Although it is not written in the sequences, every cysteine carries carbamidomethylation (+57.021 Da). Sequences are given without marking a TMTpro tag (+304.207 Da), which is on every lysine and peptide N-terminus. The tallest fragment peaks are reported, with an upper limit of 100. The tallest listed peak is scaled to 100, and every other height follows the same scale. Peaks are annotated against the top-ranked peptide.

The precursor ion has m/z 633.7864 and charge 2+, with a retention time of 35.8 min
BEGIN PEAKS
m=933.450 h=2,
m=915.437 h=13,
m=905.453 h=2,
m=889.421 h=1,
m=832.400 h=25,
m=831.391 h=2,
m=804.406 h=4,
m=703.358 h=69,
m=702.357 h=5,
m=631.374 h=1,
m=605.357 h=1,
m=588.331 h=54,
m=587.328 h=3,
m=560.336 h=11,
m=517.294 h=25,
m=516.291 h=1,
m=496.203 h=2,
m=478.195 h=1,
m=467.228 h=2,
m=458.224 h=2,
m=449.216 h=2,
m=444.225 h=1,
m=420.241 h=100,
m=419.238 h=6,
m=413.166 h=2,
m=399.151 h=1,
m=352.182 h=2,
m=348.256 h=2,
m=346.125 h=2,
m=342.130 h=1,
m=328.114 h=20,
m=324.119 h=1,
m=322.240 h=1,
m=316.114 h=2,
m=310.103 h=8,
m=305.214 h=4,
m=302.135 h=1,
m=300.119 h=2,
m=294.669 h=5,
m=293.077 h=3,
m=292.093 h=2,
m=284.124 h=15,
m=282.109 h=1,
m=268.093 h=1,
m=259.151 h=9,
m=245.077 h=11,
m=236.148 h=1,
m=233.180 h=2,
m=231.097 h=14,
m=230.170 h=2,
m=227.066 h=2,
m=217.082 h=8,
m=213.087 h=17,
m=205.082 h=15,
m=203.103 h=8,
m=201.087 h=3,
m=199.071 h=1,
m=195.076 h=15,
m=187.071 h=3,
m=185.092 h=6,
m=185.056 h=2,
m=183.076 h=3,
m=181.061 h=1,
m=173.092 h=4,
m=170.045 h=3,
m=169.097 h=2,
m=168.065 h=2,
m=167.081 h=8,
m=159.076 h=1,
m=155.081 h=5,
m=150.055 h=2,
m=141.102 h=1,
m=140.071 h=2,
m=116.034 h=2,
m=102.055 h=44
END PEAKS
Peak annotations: 205.082: y2; 420.241: b1; 517.294: b2; 588.331: b3; 703.358: b4; 832.400: b5; 933.450: b6; 116.034: y1-H2O; 187.071: y2-H2O; 316.114: y3-H2O; 915.437: b6-H2O; 560.336: a3; 804.406: a5; 905.453: a6; 141.102: internal PA-CO; 169.097: internal PA; 173.092: internal EA-CO; 183.076: internal EA-H2O; 201.087: internal EA; 203.103: internal ET-CO; 213.087: internal ET-H2O; 217.082: internal DE-CO; 227.066: internal DE-H2O; 231.097: internal ET; 245.077: internal DE; 284.124: internal PAD; 302.135: internal TEA; 328.114: internal DET-H2O; 346.125: internal DET; 413.166: internal PADE; 102.055: imm. E; 305.214: tag ion
Call: DPADETEAD [0.99]
PTMs: only the fixed ones
Elemental formula: C45[13C]7H80N10[15N]2O24
Precursor mass error: -0.1 ppm
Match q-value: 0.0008
Taxon: Homo sapiens
Neutral mass: 1265.558 Da

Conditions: Organism(s): Homo sapiens. The digestion used trypsin. MS/MS on Q Exactive, fragmentation by HCD.